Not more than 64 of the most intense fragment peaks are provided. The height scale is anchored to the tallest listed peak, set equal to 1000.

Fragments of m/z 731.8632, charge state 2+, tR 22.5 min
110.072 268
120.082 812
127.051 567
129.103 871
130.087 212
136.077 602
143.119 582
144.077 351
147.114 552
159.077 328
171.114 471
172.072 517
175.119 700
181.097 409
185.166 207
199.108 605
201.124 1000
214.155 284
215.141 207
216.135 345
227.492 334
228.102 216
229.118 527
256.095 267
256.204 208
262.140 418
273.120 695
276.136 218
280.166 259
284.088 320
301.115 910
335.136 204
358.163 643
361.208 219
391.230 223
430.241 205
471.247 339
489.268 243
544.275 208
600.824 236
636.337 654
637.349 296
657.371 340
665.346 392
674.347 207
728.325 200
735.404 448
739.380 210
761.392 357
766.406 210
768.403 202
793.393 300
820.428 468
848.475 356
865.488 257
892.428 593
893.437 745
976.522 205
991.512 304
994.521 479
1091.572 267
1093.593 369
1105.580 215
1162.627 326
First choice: (cam)-NEADQLVFQVDK 0.50 or NE(cam)ADQLVFQVDK 0.35
These differ only in where the modification sits.
Fragment matches, assuming the first:
147.114	y1+ +K
262.140	y2+ +D
361.208	y3+ +V
489.268	y4+ +Q
636.337	y5+ +F
735.404	y6+ +V
1091.572	y9+ +DQL
1162.627	y10+ +A
172.072	b1+ +(cam)-N
301.115	b2+ +E
728.325	b6+
129.103	y1-H2O+
130.087	y1-NH3+
284.088	b2-NH3+
144.077	a1+
273.120	a2+
120.082	Imm-F

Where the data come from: The proteins had been digested by trypsin. Fragmentation by HCD; spectra measured on Q Exactive HF.